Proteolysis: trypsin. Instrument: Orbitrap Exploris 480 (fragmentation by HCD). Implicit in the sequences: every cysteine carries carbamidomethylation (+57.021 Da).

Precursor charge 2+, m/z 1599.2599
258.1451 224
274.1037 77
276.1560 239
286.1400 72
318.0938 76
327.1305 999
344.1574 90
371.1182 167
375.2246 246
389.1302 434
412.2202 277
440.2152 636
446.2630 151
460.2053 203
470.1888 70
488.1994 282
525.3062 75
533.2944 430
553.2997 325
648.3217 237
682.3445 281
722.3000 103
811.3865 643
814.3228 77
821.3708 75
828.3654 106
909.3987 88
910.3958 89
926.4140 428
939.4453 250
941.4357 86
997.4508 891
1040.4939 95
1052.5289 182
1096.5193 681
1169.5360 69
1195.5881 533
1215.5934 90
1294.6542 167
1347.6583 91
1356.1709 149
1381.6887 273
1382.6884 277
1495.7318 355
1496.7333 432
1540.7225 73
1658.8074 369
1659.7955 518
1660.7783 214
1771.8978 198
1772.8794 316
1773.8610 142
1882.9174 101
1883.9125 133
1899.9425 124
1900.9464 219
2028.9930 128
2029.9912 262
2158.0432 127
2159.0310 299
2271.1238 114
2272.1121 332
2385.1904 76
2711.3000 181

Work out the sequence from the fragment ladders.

The precursor has m/z 1599.2599 and charge 2+, which gives a neutral mass of 3196.505 Da.

Beginning at water plus a proton (19.018), read the y ions from the C-terminus:
y2 276.1560: +257.1382 = perhaps E + K, or R + T (order unknown)
y3 375.2246: +99.0686 = V
y4 446.2630: +71.0384 = A
y5 533.2944: +87.0314 = S
y6 648.3217: +115.0273 = D
y7 811.3865: +163.0648 = Y
y8 926.4140: +115.0275 = D
y9 997.4508: +71.0368 = A
y10 1096.5193: +99.0685 = V
y11 1195.5881: +99.0688 = V
y12 1294.6542: +99.0661 = V
y13 1381.6887: +87.0345 = S
y14 1495.7318: +114.0431 = N
y15 1658.8074: +163.0756 = Y
y17 1899.9425: +241.1351 = perhaps L/I + Q (order unknown)
y18 2028.9930: +129.0505 = E
y19 2158.0432: +129.0502 = E
y20 2271.1238: +113.0806 = L/I
Difference between MH+ and the last y ion: 926.39 = residues left unassigned

b series | from N-terminus | start H+ (1.007):
b? 274.1037: +273.0964 = perhaps C(+57.02) + L/I, or S + W (order unknown)
b? 389.1302: +115.0265 = D
b? 488.1994: +99.0692 = V
b? 814.3228: +326.1234 = maybe Y + Y
b? 1040.4939: +226.1711 = maybe L/I + L/I
b? 1169.5360: +129.0421 = E
b? 2272.1121: +1102.5761 = residues left unassigned

Across the two ladders, b 814.3228 to the complement of y 2271.1238: 113.07 = L/I

These steps get as far as [273.0964]DV[326.1234]LLEE[241.1351]YNSVVVADYDSAV[257.1382], leaving the gaps open. Leu and Ile weigh the same, so both are written L.

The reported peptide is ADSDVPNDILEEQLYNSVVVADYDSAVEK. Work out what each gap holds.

ADS weighs 273.096, for the gap of 273.0964.
PND weighs 326.123, for the gap of 326.1234.
QL weighs 241.143, for the gap of 241.1351.
EK weighs 257.138, for the gap of 257.1382.
Total: 3196.494 Da calculated, 3196.505 Da from the precursor.

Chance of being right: 0.99
Interpreted peaks:
258.1451,y2-H2O
274.1037,b3
276.1560,y2
286.1400,int VAD
318.0938,int DSD
327.1305,int PND
371.1182,b4-H2O
375.2246,y3
389.1302,b4
440.2152,int PNDI
446.2630,y4
460.2053,a5
470.1888,b5-H2O
488.1994,b5
533.2944,y5
553.2997,int PNDIL
648.3217,y6
682.3445,int PNDILE
811.3865,y7
814.3228,b8
909.3987,b9-H2O
910.3958,b9-H2O iso1
926.4140,y8
997.4508,y9
1040.4939,b10
1096.5193,y10
1169.5360,b11
1195.5881,y11
1294.6542,y12
1381.6887,y13
1382.6884,y13 iso1
1495.7318,y14
1496.7333,y14 iso1
1658.8074,y15
1882.9174,y17-NH3
1883.9125,y17-NH3 iso1
1899.9425,y17
1900.9464,y17 iso1
2028.9930,y18
2029.9912,y18 iso1
2158.0432,y19
2159.0310,y19 iso1
2271.1238,y20
2272.1121,b21